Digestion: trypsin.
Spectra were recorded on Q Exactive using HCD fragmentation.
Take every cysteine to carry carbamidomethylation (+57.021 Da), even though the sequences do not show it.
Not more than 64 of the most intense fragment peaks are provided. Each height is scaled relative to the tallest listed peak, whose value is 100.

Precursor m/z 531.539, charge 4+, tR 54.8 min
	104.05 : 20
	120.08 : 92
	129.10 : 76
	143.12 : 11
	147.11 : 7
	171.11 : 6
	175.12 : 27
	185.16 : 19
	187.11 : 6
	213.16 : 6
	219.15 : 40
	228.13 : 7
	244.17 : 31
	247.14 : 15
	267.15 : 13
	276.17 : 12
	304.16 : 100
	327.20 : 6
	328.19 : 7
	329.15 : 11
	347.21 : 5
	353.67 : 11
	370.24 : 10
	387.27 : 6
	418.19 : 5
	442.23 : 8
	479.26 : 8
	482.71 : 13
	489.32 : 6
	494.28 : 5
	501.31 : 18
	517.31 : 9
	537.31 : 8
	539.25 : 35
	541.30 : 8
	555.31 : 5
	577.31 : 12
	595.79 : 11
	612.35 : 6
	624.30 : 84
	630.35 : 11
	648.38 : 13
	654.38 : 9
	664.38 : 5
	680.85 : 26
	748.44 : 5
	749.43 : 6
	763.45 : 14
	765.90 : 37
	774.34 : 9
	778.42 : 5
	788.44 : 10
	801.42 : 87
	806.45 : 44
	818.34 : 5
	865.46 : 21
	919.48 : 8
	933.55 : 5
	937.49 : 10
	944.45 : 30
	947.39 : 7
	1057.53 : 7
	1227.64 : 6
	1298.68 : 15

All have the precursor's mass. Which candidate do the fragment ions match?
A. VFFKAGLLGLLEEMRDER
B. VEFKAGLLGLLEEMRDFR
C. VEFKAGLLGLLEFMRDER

A, which is VFFKAGLLGLLEEMRDER.

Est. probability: 99%
Labelled peaks: 175.12 = y1; 304.16 = y2; 353.67 = y5++; 418.19 = y6++; 482.71 = y7++; 539.25 = y8++; 595.79 = y9++; 624.30 = y10++; 680.85 = y11++; 765.90 = y13++; 801.42 = y14++; 865.46 = y15++; 577.31 = y15+++; 247.14 = b2; 763.45 = b7; 933.55 = b9; 818.34 = y6-NH3; 947.39 = y7-NH3; 219.15 = a2; 143.12 = int. GL-CO; 171.11 = int. GL; 276.17 = int. FK; 347.21 = int. FKA; 370.24 = int. KAGL; 494.28 = int. FFKA; 104.05 = immonium M; 120.08 = immonium F